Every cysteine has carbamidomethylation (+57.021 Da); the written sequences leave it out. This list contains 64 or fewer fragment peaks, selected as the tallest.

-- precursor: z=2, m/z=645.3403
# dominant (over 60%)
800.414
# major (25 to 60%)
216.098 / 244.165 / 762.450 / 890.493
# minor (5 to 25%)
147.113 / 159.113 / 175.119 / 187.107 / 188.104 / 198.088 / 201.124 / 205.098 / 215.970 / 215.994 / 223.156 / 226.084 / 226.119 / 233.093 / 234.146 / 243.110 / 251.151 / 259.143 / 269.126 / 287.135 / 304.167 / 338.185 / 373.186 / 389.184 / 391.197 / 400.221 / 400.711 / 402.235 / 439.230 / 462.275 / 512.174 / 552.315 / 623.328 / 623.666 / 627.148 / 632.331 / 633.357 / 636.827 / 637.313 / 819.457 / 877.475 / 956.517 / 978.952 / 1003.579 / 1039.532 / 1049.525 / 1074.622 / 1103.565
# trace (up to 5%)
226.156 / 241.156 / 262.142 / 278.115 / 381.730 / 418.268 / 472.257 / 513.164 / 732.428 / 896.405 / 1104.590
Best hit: SVFGVPATEPASK, probability 99%
PTMs: none
Calculated monoisotopic mass: 1288.6663 Da
Mass error: -0.2 ppm
Explained intensity: 33%
Neutral mass: 1288.666 Da
Order not shown by the fragments: S1-V2, P6-A7, T8-E9, P10-A11
Fragment assignments:
  147.11 y1
  159.11 a2
  187.11 b2
  234.15 y2
  304.17 internal VFG
  373.19 b4-H2O
  391.20 b4
  400.71 y8++
  402.24 y4
  472.26 b5-H2O
  632.33 y6
  636.83 parent-NH3++
  800.41 y8
  956.52 y10
  1103.57 y11
Apparently also in the isolation window: NTAIASVSQLASK/2 at m/z 645.36, with b2 216.10, b3 287.14, b4 400.22, y4 418.27, y6 633.36, y7 732.43, y8 819.46, y9 890.49, y10 1003.58, y11 1074.62

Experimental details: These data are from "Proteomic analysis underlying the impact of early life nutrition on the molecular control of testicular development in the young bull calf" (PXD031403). The sample analysed here came from Bos taurus. Recorded for this sample: material: testes parenchyma. Proteolysis: trypsin. Measured on Q Exactive (HCD).